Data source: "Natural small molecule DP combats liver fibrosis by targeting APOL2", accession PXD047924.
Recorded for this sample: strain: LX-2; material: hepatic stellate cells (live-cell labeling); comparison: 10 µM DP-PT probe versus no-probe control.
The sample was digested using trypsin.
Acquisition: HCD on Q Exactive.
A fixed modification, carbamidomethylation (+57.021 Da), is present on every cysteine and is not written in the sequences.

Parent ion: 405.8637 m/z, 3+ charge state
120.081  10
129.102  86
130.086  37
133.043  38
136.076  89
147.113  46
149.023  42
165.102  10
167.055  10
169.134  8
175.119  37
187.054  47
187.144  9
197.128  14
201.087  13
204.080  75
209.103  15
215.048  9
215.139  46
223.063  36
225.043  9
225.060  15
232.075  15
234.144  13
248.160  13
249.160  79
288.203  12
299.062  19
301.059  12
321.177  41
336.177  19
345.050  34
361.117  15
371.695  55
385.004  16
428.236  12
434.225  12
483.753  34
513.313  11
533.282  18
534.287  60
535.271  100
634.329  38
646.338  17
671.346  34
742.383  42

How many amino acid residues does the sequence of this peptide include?
A total of 11 residues.

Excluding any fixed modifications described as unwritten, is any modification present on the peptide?
No reportable modification.

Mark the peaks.
147.113 y1 +K | 234.144 y2 +S | 321.177 y3 +S | 534.287 y5 +NV | 671.346 y6 +H | 336.177 y6²⁺ | 742.383 y7 +A | 371.695 y7²⁺ | 428.236 y8²⁺ +I | 232.075 b2 +CA | 361.117 b3 +E | 129.102 y1-H2O | 130.086 y1-NH3 | 483.753 y9-H2O²⁺ | 133.043 a1 | 204.080 a2

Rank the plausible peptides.
CAEIAHNVSSK
Probability correct: 0.99
Alternative assignments: -

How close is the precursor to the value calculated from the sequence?
We calculate m/z 405.8644, so the error is -1.7 ppm.

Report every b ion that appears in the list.
b2 and b3.